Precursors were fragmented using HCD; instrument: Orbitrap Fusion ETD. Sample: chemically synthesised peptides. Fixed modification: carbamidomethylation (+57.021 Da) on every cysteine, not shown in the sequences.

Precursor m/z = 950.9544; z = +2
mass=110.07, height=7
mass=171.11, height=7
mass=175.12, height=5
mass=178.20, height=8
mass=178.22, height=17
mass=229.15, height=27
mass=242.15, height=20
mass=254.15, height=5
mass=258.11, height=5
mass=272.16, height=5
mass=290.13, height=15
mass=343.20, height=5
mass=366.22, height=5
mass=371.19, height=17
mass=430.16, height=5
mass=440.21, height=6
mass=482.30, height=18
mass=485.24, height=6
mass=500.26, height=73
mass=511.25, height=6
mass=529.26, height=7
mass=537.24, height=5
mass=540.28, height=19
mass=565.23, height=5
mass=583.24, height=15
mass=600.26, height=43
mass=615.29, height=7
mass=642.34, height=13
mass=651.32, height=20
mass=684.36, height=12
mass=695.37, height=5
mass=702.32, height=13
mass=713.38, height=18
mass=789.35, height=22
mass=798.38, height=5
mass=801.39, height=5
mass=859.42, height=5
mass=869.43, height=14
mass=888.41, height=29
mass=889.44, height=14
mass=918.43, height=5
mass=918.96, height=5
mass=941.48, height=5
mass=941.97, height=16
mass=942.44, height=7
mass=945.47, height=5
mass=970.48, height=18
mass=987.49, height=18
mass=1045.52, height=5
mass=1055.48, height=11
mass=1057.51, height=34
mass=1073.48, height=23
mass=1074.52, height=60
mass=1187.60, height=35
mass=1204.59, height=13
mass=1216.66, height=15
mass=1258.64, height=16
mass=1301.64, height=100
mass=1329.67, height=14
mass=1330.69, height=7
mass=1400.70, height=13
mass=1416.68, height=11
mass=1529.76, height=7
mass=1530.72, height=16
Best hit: LGAENDPFSTDTLSSHPL (99%)
Calculated monoisotopic mass: 1899.8850 Da | Mass error: +4.8 ppm | Residues whose order the peaks leave open: L1-G2, D11-L13, P17-L18
Annotation: {"y12": 1301.64, "b6": 600.26, "y10": 1057.51, "y2": 229.15, "y12(2+)": 651.32, "b3": 242.15, "y5": 540.28, "y9": 970.48, "b4": 371.19, "prec-H2O(2+)": 941.97, "y14": 1530.72, "b6-NH3": 583.24, "y8": 869.43, "y11": 1204.59, "y13": 1416.68, "imm. H": 110.07, "y10(2+)": 529.26, "prec-NH3(2+)": 942.44, "b2": 171.11, "b5": 485.24, "a4": 343.20, "int(AEND)": 430.16, "int(GAE)": 258.11, "y3": 366.22}